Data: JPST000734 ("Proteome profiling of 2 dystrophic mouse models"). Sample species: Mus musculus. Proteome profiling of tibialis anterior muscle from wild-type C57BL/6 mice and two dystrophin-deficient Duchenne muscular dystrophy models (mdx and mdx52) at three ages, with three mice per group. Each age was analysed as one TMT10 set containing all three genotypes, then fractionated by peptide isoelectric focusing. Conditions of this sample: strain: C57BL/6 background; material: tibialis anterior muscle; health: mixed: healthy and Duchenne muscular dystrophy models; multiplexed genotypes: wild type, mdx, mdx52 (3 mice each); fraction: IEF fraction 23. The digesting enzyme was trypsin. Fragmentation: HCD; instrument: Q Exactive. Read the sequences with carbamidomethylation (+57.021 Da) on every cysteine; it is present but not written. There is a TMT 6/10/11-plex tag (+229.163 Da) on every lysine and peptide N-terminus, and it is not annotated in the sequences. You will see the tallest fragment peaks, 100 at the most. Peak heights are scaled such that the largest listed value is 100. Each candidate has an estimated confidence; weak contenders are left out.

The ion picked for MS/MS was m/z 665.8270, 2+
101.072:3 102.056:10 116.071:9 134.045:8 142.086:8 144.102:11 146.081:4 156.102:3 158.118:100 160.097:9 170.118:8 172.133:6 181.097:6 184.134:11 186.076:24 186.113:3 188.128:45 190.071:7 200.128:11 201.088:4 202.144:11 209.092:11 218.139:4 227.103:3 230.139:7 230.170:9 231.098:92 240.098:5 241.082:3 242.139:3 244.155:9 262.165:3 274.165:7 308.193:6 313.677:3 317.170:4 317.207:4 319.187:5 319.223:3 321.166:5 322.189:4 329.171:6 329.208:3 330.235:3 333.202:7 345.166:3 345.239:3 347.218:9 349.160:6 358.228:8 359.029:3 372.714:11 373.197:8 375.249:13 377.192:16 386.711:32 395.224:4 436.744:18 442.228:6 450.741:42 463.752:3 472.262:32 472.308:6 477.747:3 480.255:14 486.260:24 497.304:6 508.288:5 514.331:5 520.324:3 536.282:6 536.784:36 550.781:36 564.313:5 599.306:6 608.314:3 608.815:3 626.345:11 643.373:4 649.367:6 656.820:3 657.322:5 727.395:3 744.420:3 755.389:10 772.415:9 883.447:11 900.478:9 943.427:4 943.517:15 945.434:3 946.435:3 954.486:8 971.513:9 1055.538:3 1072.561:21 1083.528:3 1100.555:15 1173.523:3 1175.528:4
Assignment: QREEQAEPD - firm
PTMs: only the fixed ones
Formula: C51[13C]4H88N15[15N]O22
Error: +2.3 ppm
Intensity explained: 40%
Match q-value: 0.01
Neutral mass: 1329.639 Da
Assigned peaks: 101.07 immonium Q | 102.06 immonium E | 134.05 y1 | 230.17 cleaved tag | 231.10 y2 | 330.24 a1 | 358.23 b1 | 386.71 b4(2+) | 442.23 b5-NH3(2+) | 450.74 b5(2+) | 477.75 b6-NH3(2+) | 486.26 b6(2+) | 497.30 b2-NH3 | 514.33 b2 | 550.78 b7(2+) | 599.31 b8(2+) | 626.35 b3-NH3 | 643.37 b3 | 656.82 precursor-H2O(2+) | 744.42 a4 | 755.39 b4-NH3 | 772.42 b4 | 883.45 b5-NH3 | 900.48 b5 | 943.52 a6 | 954.49 b6-NH3 | 971.51 b6 | 1072.56 a7 | 1083.53 b7-NH3 | 1100.56 b7